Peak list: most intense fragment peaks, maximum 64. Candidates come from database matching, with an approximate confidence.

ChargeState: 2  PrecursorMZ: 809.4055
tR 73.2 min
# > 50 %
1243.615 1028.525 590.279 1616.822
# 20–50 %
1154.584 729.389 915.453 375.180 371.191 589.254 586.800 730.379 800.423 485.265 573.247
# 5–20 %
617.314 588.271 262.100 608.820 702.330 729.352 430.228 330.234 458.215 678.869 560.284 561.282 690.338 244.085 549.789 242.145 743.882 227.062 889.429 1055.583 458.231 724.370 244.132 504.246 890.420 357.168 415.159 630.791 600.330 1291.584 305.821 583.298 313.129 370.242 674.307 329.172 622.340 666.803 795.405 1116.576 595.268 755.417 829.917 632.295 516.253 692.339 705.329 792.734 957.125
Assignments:
ion	m/z
y_2 +EN	262.10
y_3 +L	375.18
y_6 +SGA	590.28
y_9 +ADI	889.43
b_3 +AAV	242.15
b_4 +K	370.24
b_5 +D	485.27
b_7 +MI	729.39
b_8 +A	800.42
b_9 +D	915.45
b_9^2+	458.23
b_10 +I	1028.53
b_12^2+ +SG	586.80
b_13 +A	1243.62
b_14^2+ +L	678.87
y_3-H2O	357.17
y_6-NH3	573.25
y_14-H2O^2+	729.35
b_11-NH3^2+	549.79
b_12-H2O	1154.58
int(GALE)	371.19
Call: AAVKDMIADISGALEN, probability 99%
Mods: none
Elemental formula: C68H116N18O25S
Calculated mass: 1616.8080 Da
Error: -7.1 ppm
Matched intensity: 50%
Bonds covered: 10 of 15
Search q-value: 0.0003
Precursor neutral mass: 1616.796 Da
Cleavage: one end was not made by the enzyme

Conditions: Peptides were produced with trypsin as the protease.